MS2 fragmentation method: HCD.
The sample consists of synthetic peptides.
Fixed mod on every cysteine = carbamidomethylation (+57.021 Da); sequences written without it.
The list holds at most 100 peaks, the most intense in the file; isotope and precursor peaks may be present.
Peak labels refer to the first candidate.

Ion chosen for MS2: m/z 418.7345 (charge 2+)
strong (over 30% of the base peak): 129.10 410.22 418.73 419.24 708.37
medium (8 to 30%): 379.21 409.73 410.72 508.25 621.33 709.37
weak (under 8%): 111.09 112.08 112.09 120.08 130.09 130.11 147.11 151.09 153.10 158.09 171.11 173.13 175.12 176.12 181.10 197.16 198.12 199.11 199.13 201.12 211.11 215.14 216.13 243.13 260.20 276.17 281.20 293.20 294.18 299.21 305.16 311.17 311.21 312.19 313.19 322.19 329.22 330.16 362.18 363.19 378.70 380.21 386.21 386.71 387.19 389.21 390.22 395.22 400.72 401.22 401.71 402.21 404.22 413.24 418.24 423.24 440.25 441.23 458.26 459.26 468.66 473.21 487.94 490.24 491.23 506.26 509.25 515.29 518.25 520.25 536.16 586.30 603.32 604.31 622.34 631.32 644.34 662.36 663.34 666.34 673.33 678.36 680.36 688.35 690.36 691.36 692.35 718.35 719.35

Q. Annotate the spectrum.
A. 418.73: precursor^2+; 708.37: y6; 419.24: precursor^2+ iso1; 410.22: precursor-NH3^2+; 709.37: y6 iso1; 621.33: y5; 410.72: precursor-NH3^2+ iso1; 409.73: precursor-H2O^2+; 508.25: y4; 379.21: y3; 622.34: y5 iso1; 690.36: y6-H2O; 175.12: y1; 509.25: y4 iso1; 216.13: b2; 199.11: b2-NH3; 691.36: y6-H2O iso1; 198.12: b2-H2O; 380.21: y3 iso1; 362.18: y3-NH3; 158.09: y1-NH3; 173.13: SL-CO internal; 329.22: b3; 491.23: y4-NH3; 458.26: b4; 662.36: b6; 490.24: y4-H2O; 201.12: SL internal; 120.08: F immonium; 305.16: y2-NH3; 312.19: b3-NH3; 322.19: y2; 440.25: b4-H2O; 441.23: b4-NH3; 311.17: y5^2+; 330.16: SLE internal; 311.21: b3-H2O; 387.19: SLEG internal; 199.13: b2-H2O iso1; 243.13: LE internal; 604.31: y5-NH3; 515.29: b5; 215.14: LE-CO internal; 644.34: b6-H2O; 603.32: y5-H2O; 459.26: b4 iso1; 176.12: y1 iso1; 112.09: R-NH3 immonium

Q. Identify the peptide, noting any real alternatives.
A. KSLEGFR (prob. 99%)

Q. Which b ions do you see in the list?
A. b2, b3, b4, b5 and b6.

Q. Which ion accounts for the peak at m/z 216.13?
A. It is b2 at m/z 216.13: the first 2 residues (KS), charge 1+.